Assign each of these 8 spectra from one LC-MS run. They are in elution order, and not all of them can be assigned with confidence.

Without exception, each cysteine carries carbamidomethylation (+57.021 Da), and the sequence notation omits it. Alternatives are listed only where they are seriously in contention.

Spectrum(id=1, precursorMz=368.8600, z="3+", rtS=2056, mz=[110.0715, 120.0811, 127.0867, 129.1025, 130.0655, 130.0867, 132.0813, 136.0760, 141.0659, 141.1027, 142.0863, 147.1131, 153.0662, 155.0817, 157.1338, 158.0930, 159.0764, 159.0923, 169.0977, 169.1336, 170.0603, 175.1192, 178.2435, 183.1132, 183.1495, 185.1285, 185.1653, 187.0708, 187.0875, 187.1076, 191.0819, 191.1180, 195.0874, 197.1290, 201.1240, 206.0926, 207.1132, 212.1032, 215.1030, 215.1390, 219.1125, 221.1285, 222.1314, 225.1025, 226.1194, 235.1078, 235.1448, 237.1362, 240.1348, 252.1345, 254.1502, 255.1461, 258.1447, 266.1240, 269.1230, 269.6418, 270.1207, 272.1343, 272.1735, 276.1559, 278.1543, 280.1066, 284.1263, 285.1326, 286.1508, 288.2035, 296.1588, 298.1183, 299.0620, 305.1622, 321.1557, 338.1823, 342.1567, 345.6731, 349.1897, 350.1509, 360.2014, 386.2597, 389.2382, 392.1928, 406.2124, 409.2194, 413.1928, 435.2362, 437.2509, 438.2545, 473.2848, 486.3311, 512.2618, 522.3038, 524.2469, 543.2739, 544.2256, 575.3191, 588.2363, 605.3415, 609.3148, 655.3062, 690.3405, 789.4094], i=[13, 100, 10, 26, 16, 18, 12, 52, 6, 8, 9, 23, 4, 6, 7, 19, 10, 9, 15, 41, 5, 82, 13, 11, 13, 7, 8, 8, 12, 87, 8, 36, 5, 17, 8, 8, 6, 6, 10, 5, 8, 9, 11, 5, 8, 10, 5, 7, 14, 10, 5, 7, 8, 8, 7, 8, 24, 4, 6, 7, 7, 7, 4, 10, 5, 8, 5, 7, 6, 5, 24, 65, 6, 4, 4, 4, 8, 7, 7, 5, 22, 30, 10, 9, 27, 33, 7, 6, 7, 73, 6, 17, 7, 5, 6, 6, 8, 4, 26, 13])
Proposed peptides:
1) FAPVFHGAMK [0.99]
Peak identities:
* 147.1131 = y1
* 278.1543 = y2
* 349.1897 = y3
* 406.2124 = y4
* 543.2739 = y5
* 690.3405 = y6
* 345.6731 = y6^2+
* 789.4094 = y7
* 296.1588 = y8^3+
* 219.1125 = b2
* 129.1025 = y1-H2O
* 130.0867 = y1-NH3
* 191.1180 = a2
* 266.1240 = int. HGA
* 342.1567 = int. FHG
* 413.1928 = int. FHGA
* 609.3148 = int. PVFHGA
* 110.0715 = immonium H
* 120.0811 = immonium F

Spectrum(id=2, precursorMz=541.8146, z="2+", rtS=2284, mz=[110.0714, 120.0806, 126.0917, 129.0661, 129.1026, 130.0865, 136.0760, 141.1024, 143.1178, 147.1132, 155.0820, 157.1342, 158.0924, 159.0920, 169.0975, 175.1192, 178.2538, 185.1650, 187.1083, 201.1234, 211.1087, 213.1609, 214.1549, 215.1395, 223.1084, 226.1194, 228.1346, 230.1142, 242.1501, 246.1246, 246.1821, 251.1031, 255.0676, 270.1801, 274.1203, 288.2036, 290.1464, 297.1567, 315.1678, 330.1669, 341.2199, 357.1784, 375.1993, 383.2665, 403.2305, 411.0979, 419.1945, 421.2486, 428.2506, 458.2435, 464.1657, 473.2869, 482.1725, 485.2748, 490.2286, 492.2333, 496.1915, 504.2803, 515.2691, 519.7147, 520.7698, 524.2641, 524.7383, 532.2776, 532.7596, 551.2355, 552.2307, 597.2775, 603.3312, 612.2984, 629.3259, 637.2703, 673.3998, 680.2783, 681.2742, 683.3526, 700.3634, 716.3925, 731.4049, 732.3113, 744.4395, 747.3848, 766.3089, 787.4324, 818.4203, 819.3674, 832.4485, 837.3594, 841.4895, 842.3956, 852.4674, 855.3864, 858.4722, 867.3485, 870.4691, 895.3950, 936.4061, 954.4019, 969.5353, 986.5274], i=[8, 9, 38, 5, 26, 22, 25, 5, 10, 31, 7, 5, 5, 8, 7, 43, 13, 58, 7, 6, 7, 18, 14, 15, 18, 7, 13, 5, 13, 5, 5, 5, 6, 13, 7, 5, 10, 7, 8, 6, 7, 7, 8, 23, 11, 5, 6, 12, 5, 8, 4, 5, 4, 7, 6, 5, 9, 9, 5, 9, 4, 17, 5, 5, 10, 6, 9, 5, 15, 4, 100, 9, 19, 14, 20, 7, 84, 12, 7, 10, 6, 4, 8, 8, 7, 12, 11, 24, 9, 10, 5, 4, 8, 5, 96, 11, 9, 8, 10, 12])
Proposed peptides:
1) IVK[+42.0106]APELDR [0.90]
Peak identities:
* 175.1192 = y1
* 290.1464 = y2
* 403.2305 = y3
* 532.2776 = y4
* 629.3259 = y5
* 315.1678 = y5^2+
* 700.3634 = y6
* 870.4691 = y7
* 969.5353 = y8
* 485.2748 = y8^2+
* 213.1609 = b2
* 383.2665 = b3
* 158.0924 = y1-NH3
* 612.2984 = y5-NH3
* 185.1650 = a2
* 341.2199 = int. VK[+42.0106]A
* 126.0917 = immonium K(ac)-NH3
* 143.1178 = immonium K(ac)

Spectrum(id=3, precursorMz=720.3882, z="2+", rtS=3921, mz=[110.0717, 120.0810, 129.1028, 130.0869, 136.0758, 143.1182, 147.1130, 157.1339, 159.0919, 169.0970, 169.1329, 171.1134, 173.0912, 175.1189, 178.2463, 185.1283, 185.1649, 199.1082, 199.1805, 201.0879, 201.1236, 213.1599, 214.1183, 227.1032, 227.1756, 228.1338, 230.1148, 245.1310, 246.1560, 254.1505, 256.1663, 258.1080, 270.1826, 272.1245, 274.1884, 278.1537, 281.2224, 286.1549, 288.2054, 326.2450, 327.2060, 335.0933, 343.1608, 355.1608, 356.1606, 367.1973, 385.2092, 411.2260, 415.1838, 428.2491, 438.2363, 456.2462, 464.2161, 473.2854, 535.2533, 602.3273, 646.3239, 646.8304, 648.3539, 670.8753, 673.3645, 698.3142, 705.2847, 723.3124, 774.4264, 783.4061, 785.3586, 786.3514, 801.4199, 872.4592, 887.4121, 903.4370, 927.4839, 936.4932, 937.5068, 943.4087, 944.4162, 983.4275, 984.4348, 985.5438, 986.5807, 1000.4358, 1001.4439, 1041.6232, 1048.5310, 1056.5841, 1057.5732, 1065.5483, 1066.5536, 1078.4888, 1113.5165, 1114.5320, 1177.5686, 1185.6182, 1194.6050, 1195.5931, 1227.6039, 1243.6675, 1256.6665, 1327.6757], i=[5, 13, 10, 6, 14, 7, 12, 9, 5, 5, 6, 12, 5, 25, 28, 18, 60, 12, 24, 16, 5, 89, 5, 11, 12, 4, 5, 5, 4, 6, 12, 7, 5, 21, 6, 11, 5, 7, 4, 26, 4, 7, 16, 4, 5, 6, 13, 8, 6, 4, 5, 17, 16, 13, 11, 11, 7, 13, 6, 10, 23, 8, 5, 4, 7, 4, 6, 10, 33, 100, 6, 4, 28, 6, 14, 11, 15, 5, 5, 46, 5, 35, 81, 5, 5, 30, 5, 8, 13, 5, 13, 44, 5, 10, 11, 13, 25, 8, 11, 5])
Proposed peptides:
1) LVIIGGTSYAGEMK isolated at M+1 [0.99]
Peak identities:
* 147.1130 = y1
* 278.1537 = y2
* 464.2161 = y4
* 535.2533 = y5
* 698.3142 = y6
* 785.3586 = y7
* 943.4087 = y9
* 1000.4358 = y10
* 1113.5165 = y11
* 213.1599 = b2
* 326.2450 = b3
* 129.1028 = y1-H2O
* 130.0869 = y1-NH3
* 983.4275 = y10-NH3
* 185.1649 = a2
* 228.1338 = int. IGG
* 258.1080 = int. AGE
* 136.0758 = immonium Y
* 944.4162 = y9 13C
* 984.4348 = y10-NH3 13C
* 1001.4439 = y10 13C

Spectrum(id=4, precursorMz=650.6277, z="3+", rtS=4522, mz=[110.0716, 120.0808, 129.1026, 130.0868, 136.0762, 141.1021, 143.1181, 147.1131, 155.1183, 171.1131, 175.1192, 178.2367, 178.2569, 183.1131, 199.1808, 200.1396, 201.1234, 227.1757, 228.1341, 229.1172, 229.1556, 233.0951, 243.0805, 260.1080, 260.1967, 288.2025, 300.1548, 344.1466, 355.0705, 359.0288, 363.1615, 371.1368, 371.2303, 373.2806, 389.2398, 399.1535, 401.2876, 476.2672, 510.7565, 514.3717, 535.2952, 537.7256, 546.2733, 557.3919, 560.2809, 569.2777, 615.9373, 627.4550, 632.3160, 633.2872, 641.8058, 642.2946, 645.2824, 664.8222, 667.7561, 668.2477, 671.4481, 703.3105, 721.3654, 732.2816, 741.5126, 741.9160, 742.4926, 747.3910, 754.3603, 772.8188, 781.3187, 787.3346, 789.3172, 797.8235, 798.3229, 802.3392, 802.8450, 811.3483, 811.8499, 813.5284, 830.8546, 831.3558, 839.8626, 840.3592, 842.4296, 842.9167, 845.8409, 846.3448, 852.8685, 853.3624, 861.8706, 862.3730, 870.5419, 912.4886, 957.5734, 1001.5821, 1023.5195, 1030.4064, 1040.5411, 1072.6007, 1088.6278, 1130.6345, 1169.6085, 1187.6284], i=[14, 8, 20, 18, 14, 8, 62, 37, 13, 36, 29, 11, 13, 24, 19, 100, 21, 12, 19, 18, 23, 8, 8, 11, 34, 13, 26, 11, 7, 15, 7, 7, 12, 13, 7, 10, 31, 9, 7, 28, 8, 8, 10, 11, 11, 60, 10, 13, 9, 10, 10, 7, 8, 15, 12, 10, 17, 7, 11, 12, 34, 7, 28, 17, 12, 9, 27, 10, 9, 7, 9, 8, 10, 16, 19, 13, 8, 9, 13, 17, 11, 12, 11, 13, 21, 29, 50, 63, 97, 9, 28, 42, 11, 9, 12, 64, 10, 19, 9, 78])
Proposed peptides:
1) NITSEVDQTGLSYDELK with a calcium ion in place of two protons (+37.947 Da) (unlocalised) [0.40]
Peak identities:
* 147.1131 = y1
* 260.1967 = y2
* 389.2398 = y3
* 754.3603 = y6
* 703.3105 = y12^2+
* 811.3483 = y14^2+
* 861.8706 = y15^2+
* 228.1341 = b2
* 129.1026 = y1-H2O
* 130.0868 = y1-NH3
* 371.2303 = y3-H2O
* 802.3392 = y14-H2O^2+
* 852.8685 = y15-H2O^2+
* 853.3624 = y15-NH3^2+
* 200.1396 = a2
* 136.0762 = immonium Y
* 802.8450 = y14-H2O^2+ 13C
* 811.8499 = y14^2+ 13C
* 862.3730 = y15^2+ 13C

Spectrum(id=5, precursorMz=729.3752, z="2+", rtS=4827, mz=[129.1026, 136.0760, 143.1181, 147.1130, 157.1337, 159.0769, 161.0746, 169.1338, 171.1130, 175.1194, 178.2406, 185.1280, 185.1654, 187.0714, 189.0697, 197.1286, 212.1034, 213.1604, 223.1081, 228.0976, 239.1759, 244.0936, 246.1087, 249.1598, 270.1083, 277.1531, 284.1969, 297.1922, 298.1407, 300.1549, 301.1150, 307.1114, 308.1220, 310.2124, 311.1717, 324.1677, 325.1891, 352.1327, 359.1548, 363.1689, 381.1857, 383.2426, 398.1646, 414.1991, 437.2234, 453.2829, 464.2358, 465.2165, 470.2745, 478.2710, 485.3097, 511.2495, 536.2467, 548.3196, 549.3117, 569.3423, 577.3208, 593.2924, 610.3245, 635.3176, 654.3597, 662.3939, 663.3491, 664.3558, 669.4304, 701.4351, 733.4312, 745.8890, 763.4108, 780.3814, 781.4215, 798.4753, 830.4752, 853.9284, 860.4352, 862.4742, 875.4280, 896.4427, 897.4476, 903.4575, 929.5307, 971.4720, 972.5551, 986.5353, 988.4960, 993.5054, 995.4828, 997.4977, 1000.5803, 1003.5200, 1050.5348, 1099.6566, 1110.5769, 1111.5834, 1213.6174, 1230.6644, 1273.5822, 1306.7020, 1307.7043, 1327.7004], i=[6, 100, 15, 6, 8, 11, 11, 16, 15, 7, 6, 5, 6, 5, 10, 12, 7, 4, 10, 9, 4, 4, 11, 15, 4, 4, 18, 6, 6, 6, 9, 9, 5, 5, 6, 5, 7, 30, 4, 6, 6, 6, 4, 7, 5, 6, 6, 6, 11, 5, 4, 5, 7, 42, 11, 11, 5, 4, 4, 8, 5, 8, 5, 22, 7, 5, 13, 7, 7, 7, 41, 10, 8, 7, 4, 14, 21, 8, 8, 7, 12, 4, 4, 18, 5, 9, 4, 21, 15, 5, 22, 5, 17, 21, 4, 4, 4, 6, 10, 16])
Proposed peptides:
1) VAEGIQDVEDALAK [0.70]
Peak identities:
* 147.1130 = y1
* 860.4352 = y8
* 988.4960 = y9
* 171.1130 = b2
* 300.1549 = b3
* 129.1026 = y1-H2O
* 971.4720 = y9-NH3
* 635.3176 = y12-H2O^2+
* 143.1181 = a2

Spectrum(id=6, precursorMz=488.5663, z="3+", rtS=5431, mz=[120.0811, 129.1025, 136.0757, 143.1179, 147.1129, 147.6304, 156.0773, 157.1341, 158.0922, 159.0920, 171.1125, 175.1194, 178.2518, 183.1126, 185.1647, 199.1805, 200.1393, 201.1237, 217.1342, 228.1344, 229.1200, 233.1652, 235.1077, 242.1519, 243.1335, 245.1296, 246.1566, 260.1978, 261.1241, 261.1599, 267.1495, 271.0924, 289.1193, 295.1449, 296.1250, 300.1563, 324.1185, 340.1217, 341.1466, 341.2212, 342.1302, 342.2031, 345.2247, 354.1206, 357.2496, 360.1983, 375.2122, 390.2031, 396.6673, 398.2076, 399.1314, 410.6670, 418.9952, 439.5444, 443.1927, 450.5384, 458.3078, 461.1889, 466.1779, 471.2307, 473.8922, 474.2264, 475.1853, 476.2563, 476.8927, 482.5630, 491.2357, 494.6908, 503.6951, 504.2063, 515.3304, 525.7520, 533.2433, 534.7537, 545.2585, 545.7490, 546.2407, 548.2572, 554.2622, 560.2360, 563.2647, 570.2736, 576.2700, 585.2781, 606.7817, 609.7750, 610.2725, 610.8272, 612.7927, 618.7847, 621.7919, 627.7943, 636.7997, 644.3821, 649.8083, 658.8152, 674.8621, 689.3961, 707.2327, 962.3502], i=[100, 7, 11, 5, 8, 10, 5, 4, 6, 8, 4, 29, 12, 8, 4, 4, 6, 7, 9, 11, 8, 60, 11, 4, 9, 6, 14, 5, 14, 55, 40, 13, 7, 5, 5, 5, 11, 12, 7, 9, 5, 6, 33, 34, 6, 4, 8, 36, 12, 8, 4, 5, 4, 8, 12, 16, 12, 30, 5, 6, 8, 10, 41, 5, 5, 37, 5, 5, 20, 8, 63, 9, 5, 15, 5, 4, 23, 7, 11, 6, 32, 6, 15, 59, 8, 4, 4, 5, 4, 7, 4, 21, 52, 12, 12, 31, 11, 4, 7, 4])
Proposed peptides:
1) FFTSGELEGLVAR and a calcium ion in place of two protons (+37.947 Da), position not fixed by the fragments [0.90]
Peak identities:
* 175.1194 = y1
* 246.1566 = y2
* 345.2247 = y3
* 458.3078 = y4
* 515.3304 = y5
* 491.2357 = y9^2+
* 534.7537 = y10^2+
* 585.2781 = y11^2+
* 658.8152 = y12^2+
* 439.5444 = y12^3+
* 295.1449 = b2
* 707.2327 = b6
* 158.0922 = y1-NH3
* 525.7520 = y10-H2O^2+
* 576.2700 = y11-H2O^2+
* 649.8083 = y12-H2O^2+
* 267.1495 = a2
* 482.5630 = prec-H2O^3+
* 300.1563 = int. LEG
* 341.2212 = int. GLVA
* 120.0811 = immonium F

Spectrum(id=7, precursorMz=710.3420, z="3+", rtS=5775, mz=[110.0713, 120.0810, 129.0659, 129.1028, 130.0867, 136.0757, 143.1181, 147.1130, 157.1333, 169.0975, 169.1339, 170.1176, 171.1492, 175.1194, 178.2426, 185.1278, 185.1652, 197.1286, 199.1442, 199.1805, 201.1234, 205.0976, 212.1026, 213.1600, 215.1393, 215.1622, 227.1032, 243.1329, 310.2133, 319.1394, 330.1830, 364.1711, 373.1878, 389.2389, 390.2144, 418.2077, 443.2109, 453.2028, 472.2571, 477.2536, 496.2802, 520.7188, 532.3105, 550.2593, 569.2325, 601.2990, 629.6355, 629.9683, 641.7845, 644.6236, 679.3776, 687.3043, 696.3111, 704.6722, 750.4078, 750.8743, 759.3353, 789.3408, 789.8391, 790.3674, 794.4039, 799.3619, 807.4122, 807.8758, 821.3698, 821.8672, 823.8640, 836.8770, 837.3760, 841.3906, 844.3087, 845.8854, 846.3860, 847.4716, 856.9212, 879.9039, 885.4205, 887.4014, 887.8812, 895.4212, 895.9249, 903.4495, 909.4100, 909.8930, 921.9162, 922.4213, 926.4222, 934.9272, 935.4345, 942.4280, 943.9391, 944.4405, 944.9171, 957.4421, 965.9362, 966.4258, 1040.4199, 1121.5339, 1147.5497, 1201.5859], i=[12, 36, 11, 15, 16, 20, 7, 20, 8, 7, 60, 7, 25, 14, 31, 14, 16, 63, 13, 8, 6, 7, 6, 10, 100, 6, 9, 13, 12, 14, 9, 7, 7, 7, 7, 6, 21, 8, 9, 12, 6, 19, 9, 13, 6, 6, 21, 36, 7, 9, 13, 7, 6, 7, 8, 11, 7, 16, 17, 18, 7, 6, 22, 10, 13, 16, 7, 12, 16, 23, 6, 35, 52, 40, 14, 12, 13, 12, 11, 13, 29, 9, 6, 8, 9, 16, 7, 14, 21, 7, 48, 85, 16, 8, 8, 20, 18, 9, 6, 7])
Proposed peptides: no reliable match

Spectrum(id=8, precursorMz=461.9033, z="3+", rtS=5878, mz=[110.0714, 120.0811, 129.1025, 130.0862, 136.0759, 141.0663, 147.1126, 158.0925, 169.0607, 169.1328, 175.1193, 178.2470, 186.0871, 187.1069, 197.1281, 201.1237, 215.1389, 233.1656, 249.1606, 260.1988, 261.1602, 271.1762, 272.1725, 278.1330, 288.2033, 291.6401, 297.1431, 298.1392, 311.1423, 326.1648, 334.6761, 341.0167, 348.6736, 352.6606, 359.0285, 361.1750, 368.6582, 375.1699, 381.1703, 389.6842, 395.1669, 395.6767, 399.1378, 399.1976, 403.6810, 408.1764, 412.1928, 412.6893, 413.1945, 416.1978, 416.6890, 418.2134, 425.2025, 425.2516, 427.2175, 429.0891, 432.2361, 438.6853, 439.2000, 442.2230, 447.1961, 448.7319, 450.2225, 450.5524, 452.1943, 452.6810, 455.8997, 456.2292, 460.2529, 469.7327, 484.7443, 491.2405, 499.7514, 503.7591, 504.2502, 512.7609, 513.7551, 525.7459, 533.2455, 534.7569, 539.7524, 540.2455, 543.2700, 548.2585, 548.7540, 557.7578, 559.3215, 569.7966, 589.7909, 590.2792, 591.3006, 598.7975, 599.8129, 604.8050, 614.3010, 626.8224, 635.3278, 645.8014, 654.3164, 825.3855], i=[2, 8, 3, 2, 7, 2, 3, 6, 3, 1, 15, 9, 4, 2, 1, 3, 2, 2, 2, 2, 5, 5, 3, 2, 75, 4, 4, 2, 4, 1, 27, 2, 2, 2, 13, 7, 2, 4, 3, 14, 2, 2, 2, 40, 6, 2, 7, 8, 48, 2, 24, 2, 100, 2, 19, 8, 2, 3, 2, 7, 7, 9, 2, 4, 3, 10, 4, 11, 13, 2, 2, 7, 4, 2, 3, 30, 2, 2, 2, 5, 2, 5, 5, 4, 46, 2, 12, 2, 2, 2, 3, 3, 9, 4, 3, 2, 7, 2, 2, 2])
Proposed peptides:
1) NAIFVLEVGDLR, carrying a calcium ion in place of two protons (+37.947 Da) at an undetermined site [0.90]
Peak identities:
* 175.1193 = y1
* 288.2033 = y2
* 460.2529 = y4
* 559.3215 = y5
* 469.7327 = y8^2+
* 543.2700 = y9^2+
* 599.8129 = y10^2+
* 635.3278 = y11^2+
* 186.0871 = b2
* 825.3855 = b7
* 534.7569 = y9-NH3^2+
* 591.3006 = y10-NH3^2+
* 626.8224 = y11-NH3^2+
* 169.0607 = b2-NH3
* 158.0925 = a2
* 271.1762 = a3
* 455.8997 = prec-H2O^3+
* 456.2292 = prec-NH3^3+
* 120.0811 = immonium F

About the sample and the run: The sample analysed here came from Moorella thermoacetica ATCC 39073. Proteomics of the Moorella thermoacetica-CdS photosynthetic biohybrid system, aiming to clarify electron transport, CO2 fixation and energy production. Experimental condition: strain: ATCC 39073. The protein sample was treated with trypsin for digestion. Note that the data were acquired on Orbitrap Fusion Lumos with HCD fragmentation.